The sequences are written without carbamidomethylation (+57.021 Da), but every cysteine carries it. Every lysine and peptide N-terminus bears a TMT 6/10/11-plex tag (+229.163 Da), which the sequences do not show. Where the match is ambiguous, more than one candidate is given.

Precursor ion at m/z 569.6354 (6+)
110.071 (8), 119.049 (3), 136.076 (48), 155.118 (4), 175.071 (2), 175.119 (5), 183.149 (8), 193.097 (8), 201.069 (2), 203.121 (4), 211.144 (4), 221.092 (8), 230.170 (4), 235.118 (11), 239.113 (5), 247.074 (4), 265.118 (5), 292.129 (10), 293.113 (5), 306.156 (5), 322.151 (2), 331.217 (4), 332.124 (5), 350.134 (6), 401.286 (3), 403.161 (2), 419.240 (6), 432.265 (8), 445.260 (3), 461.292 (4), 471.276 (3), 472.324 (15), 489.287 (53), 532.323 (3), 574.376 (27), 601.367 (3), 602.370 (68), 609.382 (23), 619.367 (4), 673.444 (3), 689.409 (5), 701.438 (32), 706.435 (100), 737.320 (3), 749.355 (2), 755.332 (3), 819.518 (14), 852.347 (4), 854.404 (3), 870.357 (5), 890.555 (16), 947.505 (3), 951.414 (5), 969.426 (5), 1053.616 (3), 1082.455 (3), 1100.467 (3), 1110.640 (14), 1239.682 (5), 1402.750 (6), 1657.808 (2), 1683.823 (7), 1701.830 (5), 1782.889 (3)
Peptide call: TTGIVMDSGDGVTHTVPIYEGYALPHAILR
P(correct): 99%
PTMs: only the fixed ones
Elemental formula: C150[13C]4H243N38[15N]O46S
Precursor error: -0.4 ppm
Matched intensity: 89%
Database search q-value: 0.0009
Observed mass: 3411.769 Da
Residues the ladder does not order: M6-D7, S8-T15, V16-I18
Marked peaks:
110.071 8 immonium H
119.049 3 unknown
136.076 48 immonium Y
155.118 4 unknown
175.071 2 unknown
175.119 5 y1
183.149 8 int PI-28
193.097 8 int GY-28
201.069 2 unknown
203.121 4 unknown
211.144 4 int PI
221.092 8 int GY
230.170 4 cleaved tag
235.118 11 int PH
239.113 5 int TH
247.074 4 int MD
265.118 5 int YE-28
292.129 10 int GYA
293.113 5 int YE
306.156 5 int PHA
322.151 2 unknown
331.217 4 b1
332.124 5 int YEG-18
350.134 6 int YEG
401.286 3 y3
403.161 2 unknown
419.240 6 int ALPH
432.265 8 b2
445.260 3 unknown
461.292 4 a3
471.276 3 b3-18
472.324 15 y4
489.287 53 b3
532.323 3 int PHAIL
574.376 27 a4
601.367 3 unknown
602.370 68 b4
609.382 23 y5
619.367 4 unknown
673.444 3 a5
689.409 5 y6-17
701.438 32 b5
706.435 100 y6
737.320 3 unknown
749.355 2 unknown
755.332 3 unknown
819.518 14 y7
852.347 4 unknown
854.404 3 unknown
870.357 5 unknown
890.555 16 y8
947.505 3 b7
951.414 5 unknown
969.426 5 unknown
1053.616 3 y9
1082.455 3 unknown
1100.467 3 unknown
1110.640 14 y10
1239.682 5 y11
1402.750 6 y12
1657.808 2 unknown
1683.823 7 b15-18
1701.830 5 b15
1782.889 3 b16-18

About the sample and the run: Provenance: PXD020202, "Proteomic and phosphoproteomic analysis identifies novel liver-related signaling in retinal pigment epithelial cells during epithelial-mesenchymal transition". Material from Homo sapiens was analysed. Sample conditions: strain: hiPSC-derived retinal pigment epithelium (from IMR-90 fibroblast iPSCs); material: cells. Digest: trypsin. Note that the instrument was Q Exactive. The peak lists were processed by MaxQuant, which moves fragments of known charge to their 1+ m/z.